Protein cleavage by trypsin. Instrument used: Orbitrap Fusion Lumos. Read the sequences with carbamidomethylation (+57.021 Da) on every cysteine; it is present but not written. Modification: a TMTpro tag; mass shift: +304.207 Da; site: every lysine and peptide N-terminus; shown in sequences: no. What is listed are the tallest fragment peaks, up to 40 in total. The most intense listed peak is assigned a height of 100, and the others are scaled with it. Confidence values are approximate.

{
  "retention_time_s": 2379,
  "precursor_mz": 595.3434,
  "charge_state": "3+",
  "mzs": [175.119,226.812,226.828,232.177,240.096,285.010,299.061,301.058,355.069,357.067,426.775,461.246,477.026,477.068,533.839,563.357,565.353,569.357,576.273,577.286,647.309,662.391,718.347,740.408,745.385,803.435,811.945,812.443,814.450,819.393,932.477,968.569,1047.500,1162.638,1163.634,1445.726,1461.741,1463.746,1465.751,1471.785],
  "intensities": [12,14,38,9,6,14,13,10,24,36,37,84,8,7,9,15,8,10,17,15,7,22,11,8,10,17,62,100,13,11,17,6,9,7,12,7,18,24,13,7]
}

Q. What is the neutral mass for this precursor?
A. A neutral mass of 1783.008 Da follows from (m/z − 1.00728) × 3.

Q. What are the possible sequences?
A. KDLTAADGQTR
Chance of being right: 99%

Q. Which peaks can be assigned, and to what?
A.
* 175.12 = y(1)
* 461.25 = y(4)
* 576.27 = y(5)
* 647.31 = y(6)
* 718.35 = y(7)
* 819.39 = y(8)
* 932.48 = y(9)
* 1047.50 = y(10)
* 426.78 = b(2)(2+)
* 533.84 = b(4)(2+)
* 569.36 = b(5)(2+)
* 662.39 = b(7)(2+)

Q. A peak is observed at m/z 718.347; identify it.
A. Assignment for m/z 718.347: y(7), i.e. the last 7 residues (AADGQTR), charge 1+.

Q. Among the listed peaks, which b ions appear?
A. b2, b4, b5 and b7.

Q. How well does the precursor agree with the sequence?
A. Theoretical m/z 595.3434; mass error -0.1 ppm.